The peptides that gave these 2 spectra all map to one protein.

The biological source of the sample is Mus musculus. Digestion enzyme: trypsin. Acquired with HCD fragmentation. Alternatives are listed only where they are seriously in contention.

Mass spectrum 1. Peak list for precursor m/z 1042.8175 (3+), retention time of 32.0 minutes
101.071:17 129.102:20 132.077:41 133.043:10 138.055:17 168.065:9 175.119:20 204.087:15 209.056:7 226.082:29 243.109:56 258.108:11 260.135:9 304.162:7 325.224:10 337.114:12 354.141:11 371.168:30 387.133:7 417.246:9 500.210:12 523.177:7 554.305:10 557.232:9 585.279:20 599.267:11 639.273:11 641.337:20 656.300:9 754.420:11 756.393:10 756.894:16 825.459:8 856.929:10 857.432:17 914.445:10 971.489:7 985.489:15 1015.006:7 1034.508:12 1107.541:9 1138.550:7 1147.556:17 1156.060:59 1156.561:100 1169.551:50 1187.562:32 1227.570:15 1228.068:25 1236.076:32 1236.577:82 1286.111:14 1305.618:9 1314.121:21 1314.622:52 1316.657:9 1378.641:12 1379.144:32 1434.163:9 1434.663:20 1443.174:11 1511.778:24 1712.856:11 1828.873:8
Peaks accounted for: 175.12 (y1), 304.16 (y2), 417.25 (y3), 554.31 (y4), 641.34 (y5), 754.42 (y6), 825.46 (y7), 985.49 (y8), 1187.56 (y9), 1511.78 (y12), 756.39 (y12²⁺), 1712.86 (y14), 856.93 (y14²⁺), 914.45 (y15²⁺), 1107.54 (y19²⁺), 1156.06 (y20²⁺), 1236.08 (y21²⁺), 1314.12 (y23²⁺), 1378.64 (y24²⁺), 243.11 (b2), 371.17 (b3), 500.21 (b4), 557.23 (b5), 656.30 (b6), 1169.55 (y9-H2O), 585.28 (y9-H2O²⁺), 1034.51 (y18-NH3²⁺), 1147.56 (y20-NH3²⁺), 1227.57 (y21-NH3²⁺), 1305.62 (y23-NH3²⁺), 1434.16 (y25-NH3²⁺), 226.08 (b2-NH3), 354.14 (b3-NH3), 639.27 (b6-NH3), 258.11 (int QE), 325.22 (int PVK), 387.13 (int C[Carbamidomethyl]PE), 599.27 (int PEGSID), 101.07 (imm Q), 133.04 (imm C(cam)), 756.89 (y12²⁺ M+1), 857.43 (y14²⁺ M+1), 1156.56 (y20²⁺ M+1), 1228.07 (y21-NH3²⁺ M+1), 1236.58 (y21²⁺ M+1), 1314.62 (y23²⁺ M+1), 1379.14 (y24²⁺ M+1), 1434.66 (y25-NH3²⁺ M+1)
Sequence: NQQEGVC[Carbamidomethyl]PEGSIDNSPVKW[Oxidation]C[Carbamidomethyl]ALSHLER 90%

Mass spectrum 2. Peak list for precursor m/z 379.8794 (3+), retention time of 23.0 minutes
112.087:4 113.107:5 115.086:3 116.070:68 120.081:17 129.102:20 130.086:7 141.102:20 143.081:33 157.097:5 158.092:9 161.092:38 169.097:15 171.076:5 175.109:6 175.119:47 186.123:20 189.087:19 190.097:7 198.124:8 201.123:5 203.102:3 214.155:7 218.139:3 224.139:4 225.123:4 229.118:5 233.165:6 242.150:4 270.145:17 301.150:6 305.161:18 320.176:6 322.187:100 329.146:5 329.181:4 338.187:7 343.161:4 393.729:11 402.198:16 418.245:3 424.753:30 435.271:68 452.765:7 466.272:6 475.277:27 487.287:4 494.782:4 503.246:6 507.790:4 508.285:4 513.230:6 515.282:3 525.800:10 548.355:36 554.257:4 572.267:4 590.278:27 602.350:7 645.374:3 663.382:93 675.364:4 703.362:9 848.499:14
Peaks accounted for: 175.12 (y1), 322.19 (y2), 435.27 (y3), 218.14 (y3²⁺), 548.36 (y4), 663.38 (y5), 848.50 (y6), 424.75 (y6²⁺), 475.28 (y7²⁺), 525.80 (y8²⁺), 189.09 (b2), 590.28 (b5), 703.36 (b6), 158.09 (y1-NH3), 305.16 (y2-NH3), 418.25 (y3-NH3), 645.37 (y5-H2O), 466.27 (y7-H2O²⁺), 171.08 (b2-H2O), 572.27 (b5-H2O), 161.09 (a2), 675.36 (a6), 175.11 (int TT-CO), 201.12 (int DL-CO), 203.10 (int TT), 229.12 (int DL), 301.15 (int K[Carbamidomethyl]D), 402.20 (int TK[Carbamidomethyl]D), 503.25 (int TTK[Carbamidomethyl]D), 515.28 (int TK[Carbamidomethyl]DL), 112.09 (imm R-NH3), 120.08 (imm F)
Sequence: STTK[Carbamidomethyl]DLLFR 90%

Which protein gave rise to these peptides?
Serotransferrin (Tf, Q921I1).

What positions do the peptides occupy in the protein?
NQQEGVCPEGSIDNSPVKWCALSHLER (344-370), STTKDLLFR (642-650).

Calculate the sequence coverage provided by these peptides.
36 of 697 residues; coverage 5%.